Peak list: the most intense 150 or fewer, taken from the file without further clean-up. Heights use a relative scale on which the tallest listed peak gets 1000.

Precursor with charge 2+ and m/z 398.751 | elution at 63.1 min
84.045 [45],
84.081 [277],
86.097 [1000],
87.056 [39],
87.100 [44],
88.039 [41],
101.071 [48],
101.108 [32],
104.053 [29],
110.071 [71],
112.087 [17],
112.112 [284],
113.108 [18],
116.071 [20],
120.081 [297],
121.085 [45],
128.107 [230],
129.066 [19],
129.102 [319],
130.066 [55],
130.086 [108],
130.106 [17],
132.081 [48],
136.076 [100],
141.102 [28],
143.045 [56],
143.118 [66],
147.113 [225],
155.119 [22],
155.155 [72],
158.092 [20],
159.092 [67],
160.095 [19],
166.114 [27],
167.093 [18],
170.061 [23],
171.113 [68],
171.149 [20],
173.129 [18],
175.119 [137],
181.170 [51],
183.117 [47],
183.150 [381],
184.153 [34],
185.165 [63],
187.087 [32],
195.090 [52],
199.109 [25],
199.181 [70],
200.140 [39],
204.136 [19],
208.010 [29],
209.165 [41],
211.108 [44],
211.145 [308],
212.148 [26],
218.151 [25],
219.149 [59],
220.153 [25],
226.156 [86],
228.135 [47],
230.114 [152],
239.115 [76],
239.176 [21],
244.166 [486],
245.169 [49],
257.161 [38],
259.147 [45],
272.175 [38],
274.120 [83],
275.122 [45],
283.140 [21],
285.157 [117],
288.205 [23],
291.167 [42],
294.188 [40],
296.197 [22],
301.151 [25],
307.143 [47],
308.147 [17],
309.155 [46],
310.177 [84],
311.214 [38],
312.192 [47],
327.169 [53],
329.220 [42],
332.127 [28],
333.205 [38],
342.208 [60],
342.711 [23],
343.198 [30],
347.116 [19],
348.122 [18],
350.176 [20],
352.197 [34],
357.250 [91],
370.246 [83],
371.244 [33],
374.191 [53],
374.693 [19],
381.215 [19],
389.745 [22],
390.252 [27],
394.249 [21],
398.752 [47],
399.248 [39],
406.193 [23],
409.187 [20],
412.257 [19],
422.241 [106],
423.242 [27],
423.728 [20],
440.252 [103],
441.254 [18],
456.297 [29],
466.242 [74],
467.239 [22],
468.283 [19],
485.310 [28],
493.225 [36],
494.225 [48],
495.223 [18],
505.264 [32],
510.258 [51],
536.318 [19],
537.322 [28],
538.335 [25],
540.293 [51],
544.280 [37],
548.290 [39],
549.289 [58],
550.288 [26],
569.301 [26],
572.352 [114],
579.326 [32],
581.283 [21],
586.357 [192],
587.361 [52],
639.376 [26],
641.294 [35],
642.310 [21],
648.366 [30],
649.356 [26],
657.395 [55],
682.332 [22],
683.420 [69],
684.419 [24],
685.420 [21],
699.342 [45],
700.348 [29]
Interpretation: [+26.0157]-IATQLPK
Confidence in the match: 85%
PTMs: an acetaldehyde adduct on the N-terminus | Calculated mass: 795.4854 Da | Explained intensity: 48% | Bonds covered: 6 of 6 | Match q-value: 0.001
Labelled peaks: 86.097 -> immonium L/I, 244.166 -> y2, 183.150 -> a2, 129.102 -> y1-H2O, 211.145 -> b2, 112.112 -> a1, 84.081 -> immonium K-NH3, 147.113 -> y1, 586.357 -> y5, 130.086 -> y1-NH3, 422.241 -> b4-H2O, 440.252 -> b4, 357.250 -> y3, 226.156 -> y2-H2O, 657.395 -> y6, 587.361 -> y5 isotope, 245.169 -> y2 isotope, 101.071 -> immonium Q, 312.192 -> b3, 398.752 -> precursor^2+, 84.045 -> immonium Q-NH3, 87.100 -> immonium L/I isotope, 184.153 -> a2 isotope, 101.108 -> immonium K, 343.198 -> internal-TQL, 485.310 -> y4, 423.242 -> b4-H2O isotope, 212.148 -> b2 isotope, 301.151 -> internal-ATQ, 389.745 -> precursor-H2O^2+, 283.140 -> internal-ATQ-H2O, 412.257 -> a4, 468.283 -> y4-NH3, 441.254 -> b4 isotope, 130.106 -> y1-H2O isotope

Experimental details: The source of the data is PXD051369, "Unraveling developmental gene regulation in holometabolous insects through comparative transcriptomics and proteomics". The specimen is from Bombyx mori. Conditions of this sample: material: whole animal; time: pupa, day 3 post-pupation; stage: pupa. Enzyme: trypsin. Instrument: Orbitrap Exploris 480, HCD.